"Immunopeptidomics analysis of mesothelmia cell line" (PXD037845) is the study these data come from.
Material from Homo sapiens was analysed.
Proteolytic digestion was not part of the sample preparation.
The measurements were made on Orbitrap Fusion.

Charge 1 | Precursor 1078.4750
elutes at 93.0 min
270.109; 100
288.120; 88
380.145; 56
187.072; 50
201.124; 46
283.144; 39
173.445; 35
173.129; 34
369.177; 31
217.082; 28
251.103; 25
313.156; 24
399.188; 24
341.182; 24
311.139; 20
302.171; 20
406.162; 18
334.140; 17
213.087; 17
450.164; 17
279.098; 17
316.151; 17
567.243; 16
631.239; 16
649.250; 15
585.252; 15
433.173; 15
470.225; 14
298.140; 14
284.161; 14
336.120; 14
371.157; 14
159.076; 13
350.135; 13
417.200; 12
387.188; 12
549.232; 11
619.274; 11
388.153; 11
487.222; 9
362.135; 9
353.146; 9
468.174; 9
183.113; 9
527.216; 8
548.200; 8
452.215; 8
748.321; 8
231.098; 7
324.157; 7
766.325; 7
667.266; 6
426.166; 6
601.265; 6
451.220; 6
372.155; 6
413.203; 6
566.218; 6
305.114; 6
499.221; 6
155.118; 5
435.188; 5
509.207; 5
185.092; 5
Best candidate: GETVTDYFF
Est. probability: 0.99
Not ruled out: none close
PTMs: none
Error: +2.1 ppm
Share of listed intensity explained: 37%
Bond coverage: 4 of 8
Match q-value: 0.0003
Neutral mass: 1077.468 Da
Order taken from the database: G1-E2, T5-Y7
Matched peaks: 159.076 [a2] | 187.072 [b2] | 284.161 [int. TVT-H2O] | 288.120 [b3] | 298.140 [int. VTD-H2O] | 302.171 [int. TVT] | 313.156 [y2] | 316.151 [int. VTD] | 362.135 [int. TDY-H2O] | 369.177 [b4-H2O] | 380.145 [int. TDY] | 387.188 [b4] | 417.200 [int. TVTD] | 426.166 [int. DYF] | 470.225 [b5-H2O] | 527.216 [int. TDYF] | 585.252 [b6-H2O] | 748.321 [b7-H2O] | 766.325 [b7]